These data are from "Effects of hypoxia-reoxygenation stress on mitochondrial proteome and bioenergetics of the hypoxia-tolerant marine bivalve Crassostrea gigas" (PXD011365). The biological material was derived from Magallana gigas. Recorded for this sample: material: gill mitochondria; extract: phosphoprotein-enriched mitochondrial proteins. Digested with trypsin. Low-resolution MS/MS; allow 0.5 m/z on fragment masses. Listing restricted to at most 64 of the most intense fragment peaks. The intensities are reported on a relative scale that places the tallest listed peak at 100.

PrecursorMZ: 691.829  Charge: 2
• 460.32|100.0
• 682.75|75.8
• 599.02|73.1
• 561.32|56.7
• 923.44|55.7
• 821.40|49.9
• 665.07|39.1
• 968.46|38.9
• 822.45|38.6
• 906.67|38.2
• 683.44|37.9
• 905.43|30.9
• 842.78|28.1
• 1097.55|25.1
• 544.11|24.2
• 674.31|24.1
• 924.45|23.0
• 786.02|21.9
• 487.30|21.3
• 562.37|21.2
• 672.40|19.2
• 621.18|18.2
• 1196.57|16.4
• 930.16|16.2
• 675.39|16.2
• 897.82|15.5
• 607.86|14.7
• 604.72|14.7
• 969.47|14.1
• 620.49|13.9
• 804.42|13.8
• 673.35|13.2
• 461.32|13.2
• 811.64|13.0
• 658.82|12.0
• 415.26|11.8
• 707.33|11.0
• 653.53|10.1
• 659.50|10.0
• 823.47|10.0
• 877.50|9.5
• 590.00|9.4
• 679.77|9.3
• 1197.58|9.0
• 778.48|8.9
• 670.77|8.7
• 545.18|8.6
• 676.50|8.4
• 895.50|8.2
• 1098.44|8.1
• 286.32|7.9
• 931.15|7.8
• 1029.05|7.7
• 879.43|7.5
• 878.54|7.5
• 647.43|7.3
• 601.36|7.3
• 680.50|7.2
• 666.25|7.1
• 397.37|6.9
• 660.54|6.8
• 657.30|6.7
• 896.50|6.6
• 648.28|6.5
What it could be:
1) SVVEFMETPESK [99%]
Share of listed intensity explained: 51%; Cleavages seen: 6 of 11; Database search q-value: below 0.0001; Precursor neutral mass: 1381.643 Da
Fragment ions:
• 460.32|100.0 y_4+
• 682.75|75.8 p-H2O++
• 599.02|73.1 y_10++
• 561.32|56.7 y_5+
• 923.44|55.7 b_8+
• 821.40|49.9 y_7+
• 665.07|39.1 n/a
• 968.46|38.9 y_8+
• 822.45|38.6 n/a
• 906.67|38.2 n/a
• 683.44|37.9 n/a
• 905.43|30.9 b_8-H2O+
• 842.78|28.1 n/a
• 1097.55|25.1 y_9+
• 544.11|24.2 n/a
• 674.31|24.1 n/a
• 924.45|23.0 b_8+ 13C
• 786.02|21.9 n/a
• 487.30|21.3 n/a
• 562.37|21.2 b_5+
• 672.40|19.2 n/a
• 621.18|18.2 n/a
• 1196.57|16.4 y_10+
• 930.16|16.2 n/a
• 675.39|16.2 n/a
• 897.82|15.5 n/a
• 607.86|14.7 n/a
• 604.72|14.7 n/a
• 969.47|14.1 y_8+ 13C
• 620.49|13.9 n/a
• 804.42|13.8 b_7-H2O+ or y_7-NH3+
• 673.35|13.2 n/a
• 461.32|13.2 y_4+ 13C
• 811.64|13.0 n/a
• 658.82|12.0 n/a
• 415.26|11.8 b_4+
• 707.33|11.0 n/a
• 653.53|10.1 n/a
• 659.50|10.0 n/a
• 823.47|10.0 n/a
• 877.50|9.5 n/a
• 590.00|9.4 n/a
• 679.77|9.3 n/a
• 1197.58|9.0 y_10+ 13C
• 778.48|8.9 n/a
• 670.77|8.7 n/a
• 545.18|8.6 n/a
• 676.50|8.4 n/a
• 895.50|8.2 a_8+
• 1098.44|8.1 y_9+ 13C
• 286.32|7.9 b_3+
• 931.15|7.8 n/a
• 1029.05|7.7 n/a
• 879.43|7.5 n/a
• 878.54|7.5 n/a
• 647.43|7.3 n/a
• 601.36|7.3 n/a
• 680.50|7.2 n/a
• 666.25|7.1 n/a
• 397.37|6.9 b_4-H2O+
• 660.54|6.8 n/a
• 657.30|6.7 n/a
• 896.50|6.6 n/a
• 648.28|6.5 n/a